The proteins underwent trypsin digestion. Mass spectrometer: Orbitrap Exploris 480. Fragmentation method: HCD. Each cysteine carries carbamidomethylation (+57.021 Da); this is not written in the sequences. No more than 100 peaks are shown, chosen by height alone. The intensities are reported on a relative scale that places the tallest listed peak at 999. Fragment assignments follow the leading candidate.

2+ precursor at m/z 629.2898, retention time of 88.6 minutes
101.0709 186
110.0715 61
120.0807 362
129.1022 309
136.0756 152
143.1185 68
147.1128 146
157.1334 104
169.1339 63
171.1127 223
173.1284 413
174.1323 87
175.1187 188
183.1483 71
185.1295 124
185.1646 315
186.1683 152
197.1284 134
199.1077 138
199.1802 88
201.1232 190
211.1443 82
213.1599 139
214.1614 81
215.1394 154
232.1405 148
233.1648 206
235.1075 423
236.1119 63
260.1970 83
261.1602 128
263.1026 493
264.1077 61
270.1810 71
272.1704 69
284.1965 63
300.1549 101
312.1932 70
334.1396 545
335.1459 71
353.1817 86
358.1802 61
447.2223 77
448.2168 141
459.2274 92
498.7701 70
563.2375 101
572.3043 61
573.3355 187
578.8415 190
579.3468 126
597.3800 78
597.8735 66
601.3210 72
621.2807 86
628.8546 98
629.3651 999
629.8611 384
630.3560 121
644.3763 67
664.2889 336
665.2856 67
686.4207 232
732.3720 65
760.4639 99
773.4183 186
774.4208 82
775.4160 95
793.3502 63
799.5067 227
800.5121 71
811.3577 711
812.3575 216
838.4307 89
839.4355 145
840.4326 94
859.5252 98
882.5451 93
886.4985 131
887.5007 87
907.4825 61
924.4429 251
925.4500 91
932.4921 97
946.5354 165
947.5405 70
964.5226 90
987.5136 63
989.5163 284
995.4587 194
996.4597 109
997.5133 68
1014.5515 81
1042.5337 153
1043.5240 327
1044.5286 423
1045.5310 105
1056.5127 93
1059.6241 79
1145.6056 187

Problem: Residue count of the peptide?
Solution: Residue count: 11.

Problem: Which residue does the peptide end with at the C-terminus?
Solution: The residue is arginine (R).

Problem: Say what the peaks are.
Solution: 120.0807 -> immonium F; 175.1187 -> y1; 232.1405 -> y2; 235.1075 -> a2; 236.1119 -> a2 isotope; 263.1026 -> b2; 264.1077 -> b2 isotope; 334.1396 -> b3; 335.1459 -> b3 isotope; 447.2223 -> b4; 448.2168 -> y4; 563.2375 -> y5; 664.2889 -> y6; 793.3502 -> y7-H2O; 811.3577 -> y7; 812.3575 -> y7 isotope; 924.4429 -> y8; 925.4500 -> y8 isotope

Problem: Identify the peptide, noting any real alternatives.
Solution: DFALFTDTDGR (0.99)
Likely interfering peptide: TPLM[+15.9949]LLSTLPR/2 at m/z 629.36, with 199.1077 -> b2; 272.1704 -> y2; 312.1932 -> b3; 459.2274 -> b4; 573.3355 -> y5; 686.4207 -> y6; 799.5067 -> y7; 946.5354 -> y8; 1059.6241 -> y9